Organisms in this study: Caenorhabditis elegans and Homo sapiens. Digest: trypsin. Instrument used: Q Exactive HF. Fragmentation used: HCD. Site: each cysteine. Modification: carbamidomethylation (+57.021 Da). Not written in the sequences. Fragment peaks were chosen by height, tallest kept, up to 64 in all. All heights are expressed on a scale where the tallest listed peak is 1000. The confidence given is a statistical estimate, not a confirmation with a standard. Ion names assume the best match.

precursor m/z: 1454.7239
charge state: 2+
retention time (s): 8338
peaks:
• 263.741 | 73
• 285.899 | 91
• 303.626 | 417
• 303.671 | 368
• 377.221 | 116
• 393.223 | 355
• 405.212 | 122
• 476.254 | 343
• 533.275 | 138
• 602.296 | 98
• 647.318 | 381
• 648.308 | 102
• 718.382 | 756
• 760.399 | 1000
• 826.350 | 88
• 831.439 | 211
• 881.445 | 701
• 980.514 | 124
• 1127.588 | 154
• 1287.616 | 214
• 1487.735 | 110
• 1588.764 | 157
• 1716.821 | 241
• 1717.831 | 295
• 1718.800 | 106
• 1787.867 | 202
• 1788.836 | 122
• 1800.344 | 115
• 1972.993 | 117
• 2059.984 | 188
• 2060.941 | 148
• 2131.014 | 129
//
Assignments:
  760.399 b7-H2O+
  718.382 y6+
  881.445 y7+
  647.318 b6-H2O+
  393.223 y3+
  1717.831 y15+ 13C
  1716.821 y15+
  1287.616 y10+
  831.439 b8-H2O+
  1787.867 y16+
  2059.984 y20+
  1588.764 y13+
  1127.588 y9+
  533.275 b5-H2O+
  2131.014 y21+
  980.514 y8+
  1487.735 y12+
  648.308 b6-NH3+
Match: KFFAGNLASGGAAGATSLCFVYPLDFAR (confidence 0.90)
Modified residues: only the fixed ones | Formula: C134H198N34O37S | Cleavages seen: 12 of 27 | Neutral mass: 2907.433 Da